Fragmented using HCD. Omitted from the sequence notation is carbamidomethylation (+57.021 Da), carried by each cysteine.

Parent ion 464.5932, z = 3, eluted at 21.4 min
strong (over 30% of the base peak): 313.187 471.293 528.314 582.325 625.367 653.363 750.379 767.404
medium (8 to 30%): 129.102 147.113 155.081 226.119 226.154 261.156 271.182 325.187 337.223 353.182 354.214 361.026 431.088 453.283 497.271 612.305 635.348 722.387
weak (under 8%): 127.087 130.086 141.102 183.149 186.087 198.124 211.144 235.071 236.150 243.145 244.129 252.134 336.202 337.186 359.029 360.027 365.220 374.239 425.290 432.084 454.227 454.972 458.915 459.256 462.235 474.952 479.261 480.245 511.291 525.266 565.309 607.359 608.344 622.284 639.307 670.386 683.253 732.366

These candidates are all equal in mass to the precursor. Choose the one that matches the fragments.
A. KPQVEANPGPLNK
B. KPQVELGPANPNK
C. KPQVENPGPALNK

Candidate A, KPQVEANPGPLNK. Matches among the b and y ions: 14 for A, 6 for B and 7 for C.

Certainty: almost certain, 99%
Peak labels:
int(PG-CO): 127.087
y1-H2O: 129.102
y1-NH3: 130.086
y1: 147.113
int(PG): 155.081
int(PL-CO): 183.149
int(AN): 186.087
int(PQ-CO): 198.124
int(PL): 211.144
int(PQ): 226.119
b2: 226.154
y4++: 236.150
y2-H2O: 243.145
y2-NH3: 244.129
int(PGP): 252.134
y2: 261.156
y6++: 313.187
int(PQV): 325.187
b3-H2O: 336.202
b3-NH3: 337.186
b3: 354.214
int(PGPL): 365.220
y3: 374.239
a4: 425.290
b4: 453.283
int(PQVE): 454.227
p-NH3+++: 458.915
y4: 471.293
int(PGPLN): 479.261
y5-NH3: 511.291
int(PQVEA): 525.266
y5: 528.314
b5: 582.325
y6-NH3: 608.344
y6: 625.367
b6-H2O: 635.348
int(PQVEAN): 639.307
b6: 653.363
y7-NH3: 722.387
b7-NH3: 750.379
b7: 767.404